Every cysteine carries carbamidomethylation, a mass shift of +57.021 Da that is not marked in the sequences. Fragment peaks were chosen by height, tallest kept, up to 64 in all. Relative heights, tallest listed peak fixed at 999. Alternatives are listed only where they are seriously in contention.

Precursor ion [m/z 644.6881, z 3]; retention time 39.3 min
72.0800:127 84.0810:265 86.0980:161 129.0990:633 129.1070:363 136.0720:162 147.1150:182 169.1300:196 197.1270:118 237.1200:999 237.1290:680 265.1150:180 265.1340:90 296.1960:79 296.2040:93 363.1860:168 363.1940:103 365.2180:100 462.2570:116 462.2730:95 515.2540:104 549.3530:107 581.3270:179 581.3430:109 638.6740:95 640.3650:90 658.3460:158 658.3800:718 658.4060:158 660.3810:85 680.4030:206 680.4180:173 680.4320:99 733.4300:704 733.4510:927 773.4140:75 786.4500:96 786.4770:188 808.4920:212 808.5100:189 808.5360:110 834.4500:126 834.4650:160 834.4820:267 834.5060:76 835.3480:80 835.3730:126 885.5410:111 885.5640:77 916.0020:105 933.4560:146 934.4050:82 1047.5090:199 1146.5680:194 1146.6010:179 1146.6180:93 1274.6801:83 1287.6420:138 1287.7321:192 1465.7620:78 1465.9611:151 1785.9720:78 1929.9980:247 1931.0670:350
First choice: TYSDPRDVLVKPVVSEK
Reliability: 0.99
Runners-up: n/a
Modifications: none; Elemental formula: C86H142N22O28; Theoretical neutral mass: 1931.0364 Da; Precursor mass error: +3.1 ppm; Intensity explained: 41%; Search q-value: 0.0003; Protein's organism: Streptomyces globisporus; Residues the ladder does not order: S3-D4, P5-D7, V8-L9, P12-V13, S15-E16
Peak identities:
m/z 72.0800: Imm-V
m/z 84.0810: Imm-K-17
m/z 86.0980: Imm-L/I
m/z 147.1150: y_1
m/z 237.1200: a_2
m/z 265.1150: b_2
m/z 296.1960: internal PVV
m/z 363.1860: y_3
m/z 462.2570: y_4
m/z 515.2540: b_9-18^2
m/z 549.3530: y_10^2
m/z 581.3430: internal PRDVL
m/z 638.6740: precursor-18^3
m/z 640.3650: y_6-18
m/z 658.3800: y_6
m/z 733.4300: y_13^2
m/z 786.4770: y_7
m/z 834.4650: y_15^2
m/z 835.3480: b_7
m/z 885.5410: y_8
m/z 916.0020: y_16^2
m/z 1047.5090: b_9
m/z 1146.5680: b_10
m/z 1274.6801: b_11
m/z 1785.9720: b_16

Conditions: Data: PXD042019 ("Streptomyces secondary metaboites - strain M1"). Origin (species): Streptomyces globisporus. Recorded for this sample: strain: M1 (rhizosphere isolate); material: mycelium (intracellular proteins); time: 3 days; extract: tryptic/Lys-C peptides of TCA-precipitated protein. The peptides come from proteins digested with trypsin. MS/MS acquired on TripleTOF 5600.